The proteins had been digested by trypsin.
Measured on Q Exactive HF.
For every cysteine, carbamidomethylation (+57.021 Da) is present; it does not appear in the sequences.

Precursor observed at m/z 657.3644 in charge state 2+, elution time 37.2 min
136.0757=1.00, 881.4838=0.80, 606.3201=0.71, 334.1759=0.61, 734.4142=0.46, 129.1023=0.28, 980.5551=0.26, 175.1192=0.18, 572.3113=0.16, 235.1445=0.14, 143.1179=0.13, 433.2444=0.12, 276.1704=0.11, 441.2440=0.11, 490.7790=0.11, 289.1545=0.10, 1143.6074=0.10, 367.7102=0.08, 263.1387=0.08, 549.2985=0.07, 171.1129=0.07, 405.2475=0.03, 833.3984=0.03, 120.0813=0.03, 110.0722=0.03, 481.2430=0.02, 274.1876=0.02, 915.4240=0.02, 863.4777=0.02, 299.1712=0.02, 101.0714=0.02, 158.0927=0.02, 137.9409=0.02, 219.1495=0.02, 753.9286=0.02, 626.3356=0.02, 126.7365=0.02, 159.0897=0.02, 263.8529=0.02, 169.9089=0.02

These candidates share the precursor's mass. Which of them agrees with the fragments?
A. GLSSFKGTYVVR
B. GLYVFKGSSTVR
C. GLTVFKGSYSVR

B; GLYVFKGSSTVR. b and y ions matched: 5 for A, 15 for B and 5 for C.

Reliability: secure, 99%
Assignments:
* 120.0813 = imm(F)
* 136.0757 = imm(Y)
* 143.1179 = a2
* 158.0927 = y1-NH3
* 171.1129 = b2
* 175.1192 = y1
* 235.1445 = internal-YV-CO
* 263.1387 = internal-YV
* 274.1876 = y2
* 276.1704 = internal-FK
* 334.1759 = b3
* 367.7102 = y7 2+
* 405.2475 = a4
* 433.2444 = b4
* 441.2440 = y8 2+
* 490.7790 = y9 2+
* 549.2985 = y5
* 572.3113 = y10 2+
* 606.3201 = y6
* 734.4142 = y7
* 863.4777 = y8-H2O
* 881.4838 = y8
* 980.5551 = y9
* 1143.6074 = y10